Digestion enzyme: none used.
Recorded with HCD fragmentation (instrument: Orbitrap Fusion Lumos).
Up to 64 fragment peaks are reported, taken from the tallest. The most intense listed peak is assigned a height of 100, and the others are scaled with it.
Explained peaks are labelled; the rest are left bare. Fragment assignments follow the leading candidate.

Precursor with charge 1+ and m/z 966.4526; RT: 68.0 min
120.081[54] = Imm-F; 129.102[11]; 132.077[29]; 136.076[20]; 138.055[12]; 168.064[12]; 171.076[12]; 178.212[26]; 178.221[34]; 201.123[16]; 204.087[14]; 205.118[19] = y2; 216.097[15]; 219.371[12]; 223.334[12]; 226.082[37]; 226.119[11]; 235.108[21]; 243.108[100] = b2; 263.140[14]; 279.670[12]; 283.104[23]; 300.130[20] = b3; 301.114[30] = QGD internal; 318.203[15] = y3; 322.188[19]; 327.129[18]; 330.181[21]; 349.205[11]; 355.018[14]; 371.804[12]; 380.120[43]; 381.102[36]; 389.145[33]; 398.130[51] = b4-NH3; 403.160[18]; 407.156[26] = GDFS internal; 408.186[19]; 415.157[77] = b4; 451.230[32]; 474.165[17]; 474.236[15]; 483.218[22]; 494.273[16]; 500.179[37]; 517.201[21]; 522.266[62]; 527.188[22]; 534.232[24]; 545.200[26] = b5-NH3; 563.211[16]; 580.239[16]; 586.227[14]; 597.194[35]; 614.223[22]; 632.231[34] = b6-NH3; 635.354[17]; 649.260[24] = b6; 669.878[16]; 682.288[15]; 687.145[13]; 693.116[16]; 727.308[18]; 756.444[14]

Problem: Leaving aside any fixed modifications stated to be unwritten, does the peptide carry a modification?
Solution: No reportable modification.

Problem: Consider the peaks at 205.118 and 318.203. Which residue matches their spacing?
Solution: The step is 113.085; leucine or isoleucine (L/I) has residue mass 113.084 and matches it.

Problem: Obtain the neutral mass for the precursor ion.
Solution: 965.445 Da, where the mass equals 1 times (m/z − 1.00728).

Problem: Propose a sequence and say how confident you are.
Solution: {"NQGDFSLSV": 0.99}

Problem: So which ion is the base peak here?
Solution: You are looking at b2 at m/z 243.108, which corresponds to the first 2 residues (NQ), charge 1+.

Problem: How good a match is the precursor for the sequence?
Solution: The error is -0.1 ppm relative to the theoretical m/z of 966.4527.

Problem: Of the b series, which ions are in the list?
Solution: b2, b3, b4 and b6.